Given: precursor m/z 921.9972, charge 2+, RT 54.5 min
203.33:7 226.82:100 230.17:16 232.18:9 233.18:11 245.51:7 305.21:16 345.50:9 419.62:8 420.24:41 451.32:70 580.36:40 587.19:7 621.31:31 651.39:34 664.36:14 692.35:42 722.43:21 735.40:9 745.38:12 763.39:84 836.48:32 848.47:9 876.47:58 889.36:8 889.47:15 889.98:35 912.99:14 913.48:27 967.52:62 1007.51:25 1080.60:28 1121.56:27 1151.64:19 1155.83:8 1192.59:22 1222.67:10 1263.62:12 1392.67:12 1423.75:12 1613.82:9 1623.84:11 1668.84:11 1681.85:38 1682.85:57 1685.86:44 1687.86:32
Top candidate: (+304.21)-DSNAAIMNAAEK(+304.21)
Probability correct: 0.99
Other contenders: none in contention
Modified residues: a TMTpro tag on the N-terminus and a TMTpro tag on K12
Chemical formula: C65[13C]14H133N17[15N]4O26S
Monoisotopic mass: 1841.9802 Da
Explained intensity: 63%
Cleavages seen: 10 of 11
Protein: ATP-dependent zinc metalloprotease FtsH 1 (ftsH1, Q6MLS7)
Neutral mass: 1841.980 Da
Fragment ions:
305.21  whole tag
420.24  b1
451.32  y1
580.36  y2
621.31  b3
651.39  y3
664.36  a4
692.35  b4
722.43  y4
735.40  a5
745.38  b5-H2O
763.39  b5
836.48  y5
876.47  b6
912.99  precursor-H2O++
913.48  precursor-NH3++
967.52  y6
1007.51  b7
1080.60  y7
1121.56  b8
1151.64  y8
1192.59  b9
1222.67  y9
1263.62  b10
1392.67  b11
1423.75  y11

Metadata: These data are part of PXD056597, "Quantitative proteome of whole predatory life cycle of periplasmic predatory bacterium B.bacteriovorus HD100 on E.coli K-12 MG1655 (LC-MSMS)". The specimen is from Bdellovibrio bacteriovorus HD100. Recorded for this sample: strain: HD100 and K-12 MG1655; material: cell pellet; genotype: wild type; medium: Ca/HEPES buffer. The peptides result from digestion with trypsin. The spectra were recorded on Orbitrap Fusion Lumos.